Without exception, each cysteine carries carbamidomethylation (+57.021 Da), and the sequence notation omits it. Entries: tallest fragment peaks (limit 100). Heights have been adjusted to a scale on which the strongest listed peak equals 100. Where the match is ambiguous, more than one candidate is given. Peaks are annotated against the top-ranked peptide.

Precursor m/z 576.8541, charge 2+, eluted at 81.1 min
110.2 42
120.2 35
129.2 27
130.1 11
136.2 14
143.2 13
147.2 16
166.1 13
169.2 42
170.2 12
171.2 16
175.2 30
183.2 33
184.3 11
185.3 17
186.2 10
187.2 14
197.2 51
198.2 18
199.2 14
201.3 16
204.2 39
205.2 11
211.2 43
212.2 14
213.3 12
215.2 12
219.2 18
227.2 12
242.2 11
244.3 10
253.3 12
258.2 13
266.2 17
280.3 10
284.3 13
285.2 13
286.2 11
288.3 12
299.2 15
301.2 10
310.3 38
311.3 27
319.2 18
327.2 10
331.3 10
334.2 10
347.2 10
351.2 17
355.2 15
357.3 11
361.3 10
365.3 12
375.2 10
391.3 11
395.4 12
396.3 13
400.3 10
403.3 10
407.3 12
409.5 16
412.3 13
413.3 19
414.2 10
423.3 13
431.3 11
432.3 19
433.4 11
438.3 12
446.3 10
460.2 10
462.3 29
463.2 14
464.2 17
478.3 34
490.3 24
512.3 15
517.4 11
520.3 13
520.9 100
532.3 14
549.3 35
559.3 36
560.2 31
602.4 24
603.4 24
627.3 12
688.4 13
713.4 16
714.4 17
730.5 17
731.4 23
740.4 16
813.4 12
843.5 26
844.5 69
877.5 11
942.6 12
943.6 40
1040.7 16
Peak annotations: 147.2 -> y_1 +K, 204.2 -> y_2 +G, 319.2 -> y_3 +D, 432.3 -> y_4 +L, 602.4 -> y_6 +GL, 730.5 -> y_7 +Q, 843.5 -> y_8 +L, 942.6 -> y_9 +V, 211.2 -> b_2 +LP, 310.3 -> b_3 +V, 423.3 -> b_4 +L, 129.2 -> y_1-H2O, 187.2 -> y_2-NH3, 301.2 -> y_3-H2O, 713.4 -> y_7-NH3, 183.2 -> a_2, 395.4 -> a_4
Proposed sequence: LPVLQGLLDGK - moderate, 65% / LPVLQGLIDGK - very low, 35%
Mass alone cannot separate the I and L versions.
Measured neutral mass: 1151.694 Da

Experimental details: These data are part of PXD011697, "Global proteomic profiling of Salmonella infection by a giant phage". The biological source of the sample is Salmonella phage SPN3US. Experimental condition: material: cells; medium: M9CA medium with glucose. Digestion enzyme: trypsin. These spectra were measured on Orbitrap Fusion Lumos. Fragment masses are of low resolution, good to about 0.5 m/z.